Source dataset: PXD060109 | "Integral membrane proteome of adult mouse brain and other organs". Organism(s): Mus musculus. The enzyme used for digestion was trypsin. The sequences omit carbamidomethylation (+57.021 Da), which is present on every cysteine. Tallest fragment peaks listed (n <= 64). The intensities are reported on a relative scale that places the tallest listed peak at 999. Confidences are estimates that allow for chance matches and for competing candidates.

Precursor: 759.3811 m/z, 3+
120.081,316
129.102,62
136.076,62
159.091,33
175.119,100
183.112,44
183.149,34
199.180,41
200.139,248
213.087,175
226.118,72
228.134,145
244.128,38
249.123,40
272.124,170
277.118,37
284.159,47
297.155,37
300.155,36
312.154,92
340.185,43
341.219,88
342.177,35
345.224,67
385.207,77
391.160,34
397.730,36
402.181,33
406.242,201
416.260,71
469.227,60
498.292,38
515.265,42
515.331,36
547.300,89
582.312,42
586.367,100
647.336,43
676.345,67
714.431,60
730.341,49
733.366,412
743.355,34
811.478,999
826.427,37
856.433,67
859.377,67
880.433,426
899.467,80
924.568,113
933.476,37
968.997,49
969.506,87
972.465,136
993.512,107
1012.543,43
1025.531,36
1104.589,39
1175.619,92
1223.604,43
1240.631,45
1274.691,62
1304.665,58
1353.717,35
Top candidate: FENPLEELPDVLFGEMAGLR (0.99)
Theoretical neutral mass: 2275.1195 Da; Protein: Platelet glycoprotein V (Gp5, O08742); Location: 274-293; Observed mass: 2275.121 Da
What each peak is: 120.081 = immonium F, 175.119 = y1, 249.123 = a2, 277.118 = b2, 312.154 = internal PDV, 340.185 = internal PLE, 345.224 = y3, 391.160 = b3, 416.260 = y4, 469.227 = internal PLEE, 547.300 = y5, 582.312 = internal PLEEL, 676.345 = y6, 730.341 = b6, 733.366 = y7, 859.377 = b7, 880.433 = y8, 972.465 = b8, 993.512 = y9, 1304.665 = y12